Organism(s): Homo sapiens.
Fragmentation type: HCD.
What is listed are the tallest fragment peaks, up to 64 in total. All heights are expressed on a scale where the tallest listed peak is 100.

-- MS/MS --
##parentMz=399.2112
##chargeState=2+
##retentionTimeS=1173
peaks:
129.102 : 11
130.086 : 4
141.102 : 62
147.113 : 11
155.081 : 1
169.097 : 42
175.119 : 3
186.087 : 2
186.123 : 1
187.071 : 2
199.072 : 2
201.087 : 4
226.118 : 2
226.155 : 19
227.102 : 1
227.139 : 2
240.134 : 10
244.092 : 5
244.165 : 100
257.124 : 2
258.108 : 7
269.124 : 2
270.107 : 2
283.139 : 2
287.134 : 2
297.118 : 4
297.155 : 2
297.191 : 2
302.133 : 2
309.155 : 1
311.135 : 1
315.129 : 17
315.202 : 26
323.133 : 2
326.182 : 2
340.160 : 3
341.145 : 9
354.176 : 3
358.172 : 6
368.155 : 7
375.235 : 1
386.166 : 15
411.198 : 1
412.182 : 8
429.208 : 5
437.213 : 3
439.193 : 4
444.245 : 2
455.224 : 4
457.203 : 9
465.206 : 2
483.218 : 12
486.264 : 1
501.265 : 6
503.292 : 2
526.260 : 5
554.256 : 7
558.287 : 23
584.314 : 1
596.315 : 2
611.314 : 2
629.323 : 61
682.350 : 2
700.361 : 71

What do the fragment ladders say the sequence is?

The precursor m/z of 399.2112 at charge 2+ translates to a neutral mass of 796.408 Da.

y ions, from the C-terminus, starting at water plus a proton (19.018):
y1 147.113: +128.095 = K
y2 244.165: +97.052 = P
y3 315.202: +71.037 = A
y4 444.245: +129.043 = E
y5 501.265: +57.020 = G
y6 558.287: +57.022 = G
y7 629.323: +71.036 = A
y8 700.361: +71.038 = A
Between the last y ion and the whole peptide (MH+): 97.05 = P

b-ion series, N-terminus onward, starting at 1.007 (a proton):
b2 169.097: +168.090 = perhaps A + P (order unknown)
b3 240.134: +71.037 = A
b4 297.155: +57.021 = G
b5 354.176: +57.021 = G
b6 483.218: +129.042 = E
b7 554.256: +71.038 = A
Mass difference, last b ion to MH+ minus H2O: 225.15 = perhaps K + P (order unknown)

The matching peptide is PAAGGEAPK; 796.408 Da is its calculated mass.

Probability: 0.99
Assignments: 147.113 is y1; 244.165 is y2; 315.202 is y3; 444.245 is y4; 501.265 is y5; 558.287 is y6; 629.323 is y7; 700.361 is y8; 169.097 is b2; 240.134 is b3; 297.155 is b4; 354.176 is b5; 483.218 is b6; 554.256 is b7; 129.102 is y1-H2O; 130.086 is y1-NH3; 226.155 is y2-H2O; 227.139 is y2-NH3; 297.191 is y3-H2O; 611.314 is y7-H2O; 682.350 is y8-H2O; 465.206 is b6-H2O; 141.102 is a2; 326.182 is a5; 455.224 is a6; 526.260 is a7; 186.087 is int(AGG); 187.071 is int(GE); 201.087 is int(EA); 244.092 is int(GGE); 257.124 is int(AAGG); 258.108 is int(GEA); 315.129 is int(AGGE)